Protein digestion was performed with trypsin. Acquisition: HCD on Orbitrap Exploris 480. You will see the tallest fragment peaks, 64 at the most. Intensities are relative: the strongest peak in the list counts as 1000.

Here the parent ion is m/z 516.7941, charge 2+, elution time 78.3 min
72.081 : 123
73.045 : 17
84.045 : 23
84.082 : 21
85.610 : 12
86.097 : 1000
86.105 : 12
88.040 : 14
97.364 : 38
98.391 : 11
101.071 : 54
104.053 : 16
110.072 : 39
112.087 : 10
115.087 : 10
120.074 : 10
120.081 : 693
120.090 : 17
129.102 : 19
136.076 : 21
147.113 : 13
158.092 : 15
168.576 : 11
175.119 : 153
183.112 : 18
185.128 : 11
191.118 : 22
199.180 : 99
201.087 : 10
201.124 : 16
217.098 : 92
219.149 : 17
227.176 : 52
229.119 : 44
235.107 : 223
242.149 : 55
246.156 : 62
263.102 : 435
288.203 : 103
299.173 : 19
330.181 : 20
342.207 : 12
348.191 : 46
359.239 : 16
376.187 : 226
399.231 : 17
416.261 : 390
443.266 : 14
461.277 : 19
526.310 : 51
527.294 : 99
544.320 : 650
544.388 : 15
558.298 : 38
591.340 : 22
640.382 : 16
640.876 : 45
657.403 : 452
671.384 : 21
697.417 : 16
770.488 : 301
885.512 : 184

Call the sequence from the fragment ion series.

The 2+ precursor at m/z 516.7941 corresponds to a neutral mass of 1031.574 Da.

y series, C-terminal end first, starting from the mass of water plus a proton (19.018):
y1 175.119: +156.101 = R
y2 246.156: +71.037 = A
y3 359.239: +113.083 = L/I
y4 416.261: +57.022 = G
y5 544.320: +128.059 = Q
y6 657.403: +113.083 = L/I
y7 770.488: +113.085 = L/I
y8 885.512: +115.024 = D
End of the y ladder to MH+: 147.07 = F

b ions read from the N-terminal end; the starting point is a proton (1.007):
b2 263.102: +262.095 = a gap consistent with D + F, or M + M
b3 376.187: +113.085 = L/I

matched_peptide = FDLLQGLAR; calculated_mass = 1031.576 Da. Note that the steps do not separate L from I.

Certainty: 99%
Ion assignments: 84.045 = immonium Q-NH3, 86.097 = immonium L/I, 88.040 = immonium D, 101.071 = immonium Q, 112.087 = immonium R-NH3, 120.081 = immonium F, 158.092 = y(1)-NH3, 175.119 = y(1), 185.128 = LA internal, 199.180 = LL-CO internal, 201.124 = DL-CO internal, 227.176 = LL internal, 229.119 = DL internal, 235.107 = a(2), 242.149 = LQ internal, 246.156 = y(2), 263.102 = b(2), 299.173 = LQG internal, 348.191 = a(3), 359.239 = y(3), 376.187 = b(3), 399.231 = y(4)-NH3, 416.261 = y(4), 527.294 = y(5)-NH3, 544.320 = y(5), 640.382 = y(6)-NH3, 657.403 = y(6), 770.488 = y(7), 885.512 = y(8)